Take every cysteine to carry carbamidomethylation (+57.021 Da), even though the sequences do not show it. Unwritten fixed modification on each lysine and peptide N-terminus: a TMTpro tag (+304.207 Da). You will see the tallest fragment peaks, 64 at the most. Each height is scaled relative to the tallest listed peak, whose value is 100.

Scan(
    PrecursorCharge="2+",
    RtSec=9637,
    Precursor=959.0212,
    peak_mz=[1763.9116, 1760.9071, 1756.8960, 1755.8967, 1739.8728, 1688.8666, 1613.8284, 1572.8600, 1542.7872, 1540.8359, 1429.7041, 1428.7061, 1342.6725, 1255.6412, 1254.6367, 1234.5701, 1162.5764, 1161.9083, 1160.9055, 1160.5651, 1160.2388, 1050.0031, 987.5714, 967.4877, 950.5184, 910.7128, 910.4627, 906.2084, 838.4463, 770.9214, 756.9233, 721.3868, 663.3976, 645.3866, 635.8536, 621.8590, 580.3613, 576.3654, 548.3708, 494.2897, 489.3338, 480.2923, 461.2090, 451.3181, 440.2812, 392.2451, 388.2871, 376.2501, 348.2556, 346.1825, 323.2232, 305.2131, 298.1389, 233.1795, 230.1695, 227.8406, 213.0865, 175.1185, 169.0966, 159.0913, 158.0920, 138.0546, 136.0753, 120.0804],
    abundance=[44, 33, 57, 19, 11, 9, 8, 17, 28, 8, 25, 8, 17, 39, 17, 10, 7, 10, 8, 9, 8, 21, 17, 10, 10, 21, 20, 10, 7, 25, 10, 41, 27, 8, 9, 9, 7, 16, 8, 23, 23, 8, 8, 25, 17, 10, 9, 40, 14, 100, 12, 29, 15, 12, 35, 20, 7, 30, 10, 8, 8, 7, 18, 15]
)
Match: ALSSPAELQAAIDGNR (prob. 90%)
PTMs: only the fixed ones
Elemental formula: C75[13C]7H138N22[15N]2O28
Theoretical neutral mass: 1916.0288 Da
Mass error: -0.5 ppm
Backbone bonds with an ion: 7 of 15
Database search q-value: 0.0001
Species: Homo sapiens
Residues whose order the peaks leave open: P5-I12, G14-N15
Interpreted peaks: y1-NH3 = 158.0920, y1 = 175.1185, int(PAE) = 298.1389, intact tag = 305.2131, y3 = 346.1825, a1 = 348.2556, b1 = 376.2501, y4 = 461.2090, b2 = 489.3338, a3 = 548.3708, b3 = 576.3654, b4-H2O = 645.3866, b4 = 663.3976, y12 = 1254.6367, y14 = 1428.7061

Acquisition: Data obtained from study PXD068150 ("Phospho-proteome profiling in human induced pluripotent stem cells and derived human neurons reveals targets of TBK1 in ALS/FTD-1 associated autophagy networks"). Sample origin: Homo sapiens. The study identifies TBK1 phosphorylation targets linked to ALS/FTD by comparing isogenic induced pluripotent stem cell lines with different TBK1 genotypes, both as proliferating stem cells and as induced excitatory neurons. Samples were multiplexed with TMTpro 18-plex labels and analysed by phosphoproteomics normalised to protein abundance. Sample conditions: method: TMTpro 18-plex, Orbitrap HCD MS2. The protease here was trypsin. Method used for fragmentation: HCD.